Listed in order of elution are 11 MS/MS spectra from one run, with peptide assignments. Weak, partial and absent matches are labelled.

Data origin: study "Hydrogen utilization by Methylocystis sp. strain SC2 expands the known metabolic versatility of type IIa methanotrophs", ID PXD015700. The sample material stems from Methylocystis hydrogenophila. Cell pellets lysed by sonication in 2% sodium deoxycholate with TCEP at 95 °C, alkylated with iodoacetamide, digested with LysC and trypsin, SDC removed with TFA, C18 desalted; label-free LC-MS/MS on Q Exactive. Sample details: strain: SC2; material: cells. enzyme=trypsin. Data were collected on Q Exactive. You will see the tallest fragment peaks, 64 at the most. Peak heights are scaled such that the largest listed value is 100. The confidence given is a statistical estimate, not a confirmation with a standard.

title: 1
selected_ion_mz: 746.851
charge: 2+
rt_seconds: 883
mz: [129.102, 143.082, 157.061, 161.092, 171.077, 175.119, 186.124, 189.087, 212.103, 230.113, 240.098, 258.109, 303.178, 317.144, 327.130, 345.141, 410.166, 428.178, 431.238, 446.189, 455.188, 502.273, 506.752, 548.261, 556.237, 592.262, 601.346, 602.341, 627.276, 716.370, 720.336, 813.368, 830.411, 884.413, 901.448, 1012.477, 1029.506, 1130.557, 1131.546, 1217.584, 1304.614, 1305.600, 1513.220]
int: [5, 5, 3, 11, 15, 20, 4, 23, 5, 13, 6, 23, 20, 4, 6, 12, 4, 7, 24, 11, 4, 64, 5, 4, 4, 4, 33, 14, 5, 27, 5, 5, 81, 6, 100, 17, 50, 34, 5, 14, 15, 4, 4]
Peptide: unknown

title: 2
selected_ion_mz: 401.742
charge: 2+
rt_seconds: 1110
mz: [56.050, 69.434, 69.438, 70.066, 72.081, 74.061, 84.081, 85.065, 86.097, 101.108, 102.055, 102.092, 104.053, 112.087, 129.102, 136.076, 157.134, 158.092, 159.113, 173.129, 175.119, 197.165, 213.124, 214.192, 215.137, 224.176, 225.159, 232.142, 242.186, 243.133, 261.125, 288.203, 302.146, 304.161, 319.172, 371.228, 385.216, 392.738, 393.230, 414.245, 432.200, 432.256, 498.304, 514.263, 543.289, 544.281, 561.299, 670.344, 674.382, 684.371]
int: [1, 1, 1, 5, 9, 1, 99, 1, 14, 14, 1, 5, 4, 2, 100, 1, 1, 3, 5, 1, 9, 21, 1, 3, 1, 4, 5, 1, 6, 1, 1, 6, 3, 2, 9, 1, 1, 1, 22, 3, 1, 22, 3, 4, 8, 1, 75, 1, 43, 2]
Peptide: KLSADIR [60%]
Peak labels: 84.081 [K-NH3 immonium], 86.097 [L/I immonium], 101.108 [a1], 112.087 [R-NH3 immonium], 158.092 [y1-NH3], 175.119 [y1], 214.192 [a2], 224.176 [b2-H2O], 225.159 [b2-NH3], 242.186 [b2], 288.203 [y2], 385.216 [y3-H2O], 392.738 [prec-H2O++], 393.230 [prec-NH3++], 543.289 [y5-H2O], 561.299 [y5], 674.382 [y6]

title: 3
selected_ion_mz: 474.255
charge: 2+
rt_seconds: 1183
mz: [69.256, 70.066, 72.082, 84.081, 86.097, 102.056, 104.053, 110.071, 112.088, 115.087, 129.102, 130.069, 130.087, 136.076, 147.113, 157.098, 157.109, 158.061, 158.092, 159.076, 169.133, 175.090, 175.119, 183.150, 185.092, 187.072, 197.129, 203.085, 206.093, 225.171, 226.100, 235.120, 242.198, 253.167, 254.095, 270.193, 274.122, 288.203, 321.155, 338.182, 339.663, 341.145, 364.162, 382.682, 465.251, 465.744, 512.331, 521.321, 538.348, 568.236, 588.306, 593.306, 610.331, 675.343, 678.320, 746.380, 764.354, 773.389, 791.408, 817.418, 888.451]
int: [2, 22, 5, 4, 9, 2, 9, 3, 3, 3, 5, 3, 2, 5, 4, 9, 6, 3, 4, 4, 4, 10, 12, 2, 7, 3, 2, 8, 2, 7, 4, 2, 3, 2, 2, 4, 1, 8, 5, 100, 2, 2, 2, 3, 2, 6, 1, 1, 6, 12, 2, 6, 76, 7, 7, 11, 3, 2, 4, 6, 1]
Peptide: none found
A peptide near this m/z would explain some peaks: MAASGQDLR (2+), giving 175.119 [y1], 203.085 [b2], 274.122 [b3], 288.203 [y2], 588.306 [y5], 675.343 [y6], 746.380 [y7], 817.418 [y8]

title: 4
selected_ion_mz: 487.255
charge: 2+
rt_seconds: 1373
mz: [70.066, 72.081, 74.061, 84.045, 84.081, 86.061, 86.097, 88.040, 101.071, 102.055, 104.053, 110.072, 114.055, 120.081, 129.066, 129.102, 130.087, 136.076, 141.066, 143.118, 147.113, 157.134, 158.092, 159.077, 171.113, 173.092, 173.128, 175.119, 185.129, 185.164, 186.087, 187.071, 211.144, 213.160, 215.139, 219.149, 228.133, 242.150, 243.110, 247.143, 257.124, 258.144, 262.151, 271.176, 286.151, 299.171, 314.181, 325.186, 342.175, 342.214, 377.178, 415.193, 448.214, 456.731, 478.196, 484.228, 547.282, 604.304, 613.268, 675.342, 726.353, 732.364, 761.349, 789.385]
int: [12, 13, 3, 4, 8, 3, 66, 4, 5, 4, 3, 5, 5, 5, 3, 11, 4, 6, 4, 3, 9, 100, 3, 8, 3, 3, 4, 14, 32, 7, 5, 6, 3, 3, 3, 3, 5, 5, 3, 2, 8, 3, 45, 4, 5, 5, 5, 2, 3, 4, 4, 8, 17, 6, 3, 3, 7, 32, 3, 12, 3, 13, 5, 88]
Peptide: unassigned

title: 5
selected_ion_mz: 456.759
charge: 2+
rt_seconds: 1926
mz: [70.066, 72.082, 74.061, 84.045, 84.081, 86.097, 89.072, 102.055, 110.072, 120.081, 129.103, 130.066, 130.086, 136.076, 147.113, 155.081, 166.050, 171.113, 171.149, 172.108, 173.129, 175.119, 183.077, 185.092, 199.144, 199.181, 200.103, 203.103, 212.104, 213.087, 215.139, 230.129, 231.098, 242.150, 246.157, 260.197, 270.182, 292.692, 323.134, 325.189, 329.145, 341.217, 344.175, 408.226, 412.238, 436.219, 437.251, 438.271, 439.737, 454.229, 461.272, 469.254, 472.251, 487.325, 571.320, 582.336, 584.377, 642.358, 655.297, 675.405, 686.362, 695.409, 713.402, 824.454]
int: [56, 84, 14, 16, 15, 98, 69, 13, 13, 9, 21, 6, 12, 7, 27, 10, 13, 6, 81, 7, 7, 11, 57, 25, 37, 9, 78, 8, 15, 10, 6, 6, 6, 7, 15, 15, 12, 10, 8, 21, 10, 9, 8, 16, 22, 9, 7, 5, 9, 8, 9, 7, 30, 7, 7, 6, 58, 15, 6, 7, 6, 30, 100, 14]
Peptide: AQEPNIIK [75%]
Peak labels: 70.066 [P immonium], 84.045 [E-H2O immonium], 84.081 [K-NH3 immonium], 86.097 [L/I immonium], 102.055 [E immonium], 129.103 [y1-H2O], 130.086 [y1-NH3], 147.113 [y1], 172.108 [a2], 183.077 [b2-NH3], 200.103 [b2], 260.197 [y2], 292.692 [y5++], 325.189 [internal-PNI], 329.145 [b3], 341.217 [internal-NII], 412.238 [y7-H2O++], 438.271 [internal-PNII], 454.229 [internal-EPNI], 487.325 [y4], 584.377 [y5], 695.409 [y6-H2O], 824.454 [y7-NH3]

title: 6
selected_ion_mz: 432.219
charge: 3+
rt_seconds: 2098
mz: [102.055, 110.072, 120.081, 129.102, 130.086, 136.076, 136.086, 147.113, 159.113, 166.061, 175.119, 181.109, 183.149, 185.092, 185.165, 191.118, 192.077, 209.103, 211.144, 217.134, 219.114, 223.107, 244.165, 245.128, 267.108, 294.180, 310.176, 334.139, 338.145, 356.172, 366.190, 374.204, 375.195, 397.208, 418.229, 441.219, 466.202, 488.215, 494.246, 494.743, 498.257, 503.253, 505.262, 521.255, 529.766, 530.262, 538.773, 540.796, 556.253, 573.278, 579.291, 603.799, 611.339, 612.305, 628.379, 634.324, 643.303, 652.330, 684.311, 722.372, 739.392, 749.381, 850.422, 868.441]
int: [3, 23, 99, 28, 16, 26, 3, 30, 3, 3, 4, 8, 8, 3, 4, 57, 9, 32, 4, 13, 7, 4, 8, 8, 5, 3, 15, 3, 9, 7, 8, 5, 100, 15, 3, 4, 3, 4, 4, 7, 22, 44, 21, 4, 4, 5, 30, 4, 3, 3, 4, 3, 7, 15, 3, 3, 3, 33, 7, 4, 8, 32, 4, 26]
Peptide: AFAHEQLTSYK [99%]
Molecular formula: C59H87N15O18; Explained intensity: 64%; Backbone bonds with an ion: 10 of 10; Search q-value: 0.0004
Peak labels: 102.055 [E immonium], 110.072 [H immonium], 120.081 [F immonium], 129.102 [y1-H2O], 130.086 [y1-NH3], 136.076 [Y immonium], 147.113 [y1], 181.109 [internal-AH-CO], 191.118 [a2], 209.103 [internal-AH], 219.114 [b2], 267.108 [internal-HE], 310.176 [y2], 338.145 [internal-AHE], 356.172 [internal-FAH], 397.208 [y3], 466.202 [internal-AHEQ], 494.246 [y8-H2O++], 494.743 [y8-NH3++], 498.257 [y4], 503.253 [y8++], 529.766 [y9-H2O++], 530.262 [y9-NH3++], 538.773 [y9++], 556.253 [b5], 603.799 [y10-NH3++], 611.339 [y5], 612.305 [y10++], 684.311 [b6], 722.372 [y6-NH3], 739.392 [y6], 868.441 [y7]

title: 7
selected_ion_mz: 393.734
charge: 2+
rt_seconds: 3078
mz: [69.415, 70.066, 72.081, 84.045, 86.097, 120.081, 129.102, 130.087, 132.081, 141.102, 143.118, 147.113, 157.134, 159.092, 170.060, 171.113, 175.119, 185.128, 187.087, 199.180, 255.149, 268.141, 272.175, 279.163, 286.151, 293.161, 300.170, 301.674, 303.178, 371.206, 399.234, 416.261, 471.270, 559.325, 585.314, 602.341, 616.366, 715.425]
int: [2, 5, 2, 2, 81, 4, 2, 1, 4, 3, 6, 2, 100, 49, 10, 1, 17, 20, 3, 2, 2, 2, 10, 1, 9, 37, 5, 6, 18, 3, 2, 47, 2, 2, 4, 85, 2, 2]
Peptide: LAWLGAR [40%]
Peak labels: 86.097 [L/I immonium], 143.118 [internal-LG-CO], 157.134 [a2], 159.092 [W immonium], 171.113 [internal-LG], 175.119 [y1], 185.128 [b2], 272.175 [internal-WL-CO], 286.151 [y3-NH3], 293.161 [y5-NH3++], 300.170 [internal-WL], 301.674 [y5++], 303.178 [y3], 371.206 [b3], 399.234 [y4-NH3], 416.261 [y4], 585.314 [y5-NH3], 602.341 [y5]

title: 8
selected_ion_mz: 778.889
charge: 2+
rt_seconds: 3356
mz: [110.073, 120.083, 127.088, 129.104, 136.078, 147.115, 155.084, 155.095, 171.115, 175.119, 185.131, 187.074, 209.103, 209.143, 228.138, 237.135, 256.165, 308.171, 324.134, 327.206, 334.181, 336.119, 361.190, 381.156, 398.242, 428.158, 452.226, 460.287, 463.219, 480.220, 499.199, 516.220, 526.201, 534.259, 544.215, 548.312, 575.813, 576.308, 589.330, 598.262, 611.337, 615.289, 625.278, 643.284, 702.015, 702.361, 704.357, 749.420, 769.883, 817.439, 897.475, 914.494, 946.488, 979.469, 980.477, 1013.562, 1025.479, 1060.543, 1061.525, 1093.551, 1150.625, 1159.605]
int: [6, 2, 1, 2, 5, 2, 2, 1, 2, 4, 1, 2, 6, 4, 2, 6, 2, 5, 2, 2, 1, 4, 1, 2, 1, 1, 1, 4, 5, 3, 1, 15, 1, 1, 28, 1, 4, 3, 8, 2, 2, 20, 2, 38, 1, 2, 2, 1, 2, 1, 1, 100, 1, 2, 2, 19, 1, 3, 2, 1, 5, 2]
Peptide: YGDAHVPLDEALTR [99%]
Molecular formula: C68H105N19O23; Explained intensity: 80%; Backbone bonds with an ion: 9 of 13; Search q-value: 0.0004
Peak labels: 110.073 [H immonium], 136.078 [Y immonium], 175.119 [y1], 209.103 [internal-AH], 237.135 [internal-HV], 308.171 [internal-AHV], 336.119 [b3], 460.287 [y4], 516.220 [a5], 526.201 [b5-H2O], 544.215 [b5], 575.813 [y10++], 589.330 [y5], 611.337 [y11++], 615.289 [a6], 625.278 [b6-H2O], 643.284 [b6], 704.357 [y6], 769.883 [prec-H2O++], 817.439 [y7], 897.475 [y8-NH3], 914.494 [y8], 1013.562 [y9], 1150.625 [y10]

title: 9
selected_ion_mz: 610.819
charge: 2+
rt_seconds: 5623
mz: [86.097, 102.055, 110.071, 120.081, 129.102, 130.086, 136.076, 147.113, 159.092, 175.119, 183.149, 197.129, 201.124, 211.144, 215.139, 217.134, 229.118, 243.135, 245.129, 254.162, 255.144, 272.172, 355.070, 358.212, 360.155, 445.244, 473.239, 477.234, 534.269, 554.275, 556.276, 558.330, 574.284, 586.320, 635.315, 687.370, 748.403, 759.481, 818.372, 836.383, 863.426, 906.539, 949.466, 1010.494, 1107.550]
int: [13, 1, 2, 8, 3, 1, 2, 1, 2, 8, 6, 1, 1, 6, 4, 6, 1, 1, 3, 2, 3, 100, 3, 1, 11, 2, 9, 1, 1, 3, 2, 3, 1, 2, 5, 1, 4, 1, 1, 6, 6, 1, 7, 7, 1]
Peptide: no peptide assigned

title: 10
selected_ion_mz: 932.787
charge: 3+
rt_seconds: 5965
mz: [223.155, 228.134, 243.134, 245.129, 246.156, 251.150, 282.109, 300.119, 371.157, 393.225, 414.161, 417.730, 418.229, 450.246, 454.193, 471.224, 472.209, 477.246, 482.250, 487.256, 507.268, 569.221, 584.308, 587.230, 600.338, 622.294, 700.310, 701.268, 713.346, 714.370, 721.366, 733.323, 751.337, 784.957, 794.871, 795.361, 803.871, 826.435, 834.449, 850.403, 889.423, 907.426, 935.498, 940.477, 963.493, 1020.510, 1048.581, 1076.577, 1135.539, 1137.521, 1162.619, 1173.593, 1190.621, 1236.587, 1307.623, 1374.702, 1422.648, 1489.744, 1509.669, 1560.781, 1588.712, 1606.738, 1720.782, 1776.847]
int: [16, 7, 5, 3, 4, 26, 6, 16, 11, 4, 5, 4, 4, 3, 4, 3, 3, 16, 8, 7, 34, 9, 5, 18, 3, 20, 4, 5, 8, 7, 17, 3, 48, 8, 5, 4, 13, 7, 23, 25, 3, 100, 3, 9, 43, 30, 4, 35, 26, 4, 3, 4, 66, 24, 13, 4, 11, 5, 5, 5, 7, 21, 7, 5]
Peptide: no reliable match

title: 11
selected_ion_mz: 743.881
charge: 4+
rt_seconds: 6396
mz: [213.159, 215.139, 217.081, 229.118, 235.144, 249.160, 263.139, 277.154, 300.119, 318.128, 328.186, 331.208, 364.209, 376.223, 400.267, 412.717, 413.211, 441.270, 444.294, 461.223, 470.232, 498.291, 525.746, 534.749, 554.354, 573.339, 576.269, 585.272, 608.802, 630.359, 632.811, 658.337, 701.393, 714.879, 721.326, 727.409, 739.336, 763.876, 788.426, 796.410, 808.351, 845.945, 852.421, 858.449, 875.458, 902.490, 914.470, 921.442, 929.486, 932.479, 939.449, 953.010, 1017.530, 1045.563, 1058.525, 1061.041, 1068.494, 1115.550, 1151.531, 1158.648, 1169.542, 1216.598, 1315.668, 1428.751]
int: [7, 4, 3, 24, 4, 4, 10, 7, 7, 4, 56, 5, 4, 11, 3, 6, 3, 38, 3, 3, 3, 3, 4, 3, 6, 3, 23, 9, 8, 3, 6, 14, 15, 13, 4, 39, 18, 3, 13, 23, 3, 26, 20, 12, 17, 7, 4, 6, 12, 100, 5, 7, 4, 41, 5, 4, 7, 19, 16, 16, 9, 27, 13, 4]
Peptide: no confident match
A peptide near this m/z would explain some peaks: DIVLIGSSGAELGVR (2+), giving 229.118 [b2], 328.186 [b3], 331.208 [y3], 441.270 [b4], 444.294 [y4], 554.354 [b5], 573.339 [y5], 701.393 [y7], 788.426 [y8], 875.458 [y9], 932.479 [y10], 1045.563 [y11], 1158.648 [y12]